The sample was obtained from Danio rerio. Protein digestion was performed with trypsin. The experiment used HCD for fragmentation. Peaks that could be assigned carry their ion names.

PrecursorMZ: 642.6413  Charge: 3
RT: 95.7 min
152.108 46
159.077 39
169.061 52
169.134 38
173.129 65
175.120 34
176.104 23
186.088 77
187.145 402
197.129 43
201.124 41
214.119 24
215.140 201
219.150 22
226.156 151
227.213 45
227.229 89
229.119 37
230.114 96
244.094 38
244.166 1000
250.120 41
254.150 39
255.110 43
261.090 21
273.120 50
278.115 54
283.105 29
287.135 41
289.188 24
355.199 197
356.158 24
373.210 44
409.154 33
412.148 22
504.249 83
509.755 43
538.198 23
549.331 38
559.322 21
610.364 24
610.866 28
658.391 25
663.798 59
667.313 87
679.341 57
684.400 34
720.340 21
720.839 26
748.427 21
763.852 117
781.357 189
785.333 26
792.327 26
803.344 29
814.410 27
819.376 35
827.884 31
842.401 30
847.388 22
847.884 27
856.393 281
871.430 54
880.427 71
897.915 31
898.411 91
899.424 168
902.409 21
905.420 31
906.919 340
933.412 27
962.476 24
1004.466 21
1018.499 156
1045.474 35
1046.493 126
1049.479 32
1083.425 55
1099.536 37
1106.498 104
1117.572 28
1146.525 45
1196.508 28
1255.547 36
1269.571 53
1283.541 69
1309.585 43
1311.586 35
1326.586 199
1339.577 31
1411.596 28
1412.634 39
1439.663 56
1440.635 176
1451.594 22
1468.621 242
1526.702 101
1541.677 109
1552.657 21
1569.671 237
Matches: no confident match
Observed mass: 1924.902 Da